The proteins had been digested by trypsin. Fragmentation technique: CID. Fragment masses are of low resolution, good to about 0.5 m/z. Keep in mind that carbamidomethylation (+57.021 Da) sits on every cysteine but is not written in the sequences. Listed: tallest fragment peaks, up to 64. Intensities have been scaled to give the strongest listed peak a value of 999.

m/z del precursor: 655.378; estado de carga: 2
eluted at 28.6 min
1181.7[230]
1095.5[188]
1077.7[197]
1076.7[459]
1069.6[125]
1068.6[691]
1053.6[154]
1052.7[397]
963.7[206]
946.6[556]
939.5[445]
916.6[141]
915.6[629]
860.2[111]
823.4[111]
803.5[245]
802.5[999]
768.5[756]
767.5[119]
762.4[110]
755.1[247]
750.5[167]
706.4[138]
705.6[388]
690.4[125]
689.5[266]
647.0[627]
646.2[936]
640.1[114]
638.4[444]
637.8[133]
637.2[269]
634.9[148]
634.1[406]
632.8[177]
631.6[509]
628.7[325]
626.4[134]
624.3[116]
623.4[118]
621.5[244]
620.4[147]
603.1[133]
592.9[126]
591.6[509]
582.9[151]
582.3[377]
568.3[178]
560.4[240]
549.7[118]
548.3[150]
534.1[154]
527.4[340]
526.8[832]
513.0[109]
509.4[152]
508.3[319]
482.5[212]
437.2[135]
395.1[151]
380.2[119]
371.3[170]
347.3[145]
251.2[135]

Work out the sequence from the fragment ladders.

The precursor at m/z 655.378 with charge 2+ has a neutral mass of 1308.741 Da.

y ions, from the C-terminus, starting at water plus a proton (19.018):
y(n) 347.3: +328.3 = a gap of unknown composition
y(n) 560.4: +213.1 = possibly G + R, or N + V
y(n) 689.5: +129.1 = E
y(n) 802.5: +113.0 = L/I
y(n) 915.6: +113.1 = L/I
y(n) 1052.7: +137.1 = H
y(n) 1181.7: +129.0 = E
Remaining mass between the last y ion and MH+: 128.0 = K/Q

Here is the b series, read from the N-terminus and starting from a proton (1.007):
b(n) 395.1: +394.1 = a gap of unknown composition
b(n) 508.3: +113.2 = L/I
b(n) 621.5: +113.2 = L/I
b(n) 750.5: +129.0 = E
b(n) 963.7: +213.2 = possibly G + R, or N + V
b(n) 1076.7: +113.0 = L/I
Taking water and the last b ion from MH+ leaves 215.0 = possibly K/Q + S, or N + T

What the steps support is (K/Q)EHLLE<213.2>L<215.0>; they leave the rest open. Each L may be isoleucine.

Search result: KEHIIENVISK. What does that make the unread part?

The gap of 213.2 is NV, calculated 213.111.
The gap of 215.0 is SK, calculated 215.127.
Its calculated mass is 1308.740 Da, and the precursor gives 1308.741.

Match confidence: 0.99
Annotated peaks: 347.3 y3+, 560.4 y5+, 689.5 y6+, 802.5 y7+, 915.6 y8+, 1052.7 y9+, 526.8 y9++, 1181.7 y10+, 591.6 y10++, 395.1 b3+, 508.3 b4+, 621.5 b5+, 750.5 b6+, 963.7 b8+, 482.5 b8++, 1076.7 b9+, 646.2 prec-H2O++, 690.4 y6+ 13C, 803.5 y7+ 13C, 916.6 y8+ 13C, 1053.6 y9+ 13C, 1077.7 b9+ 13C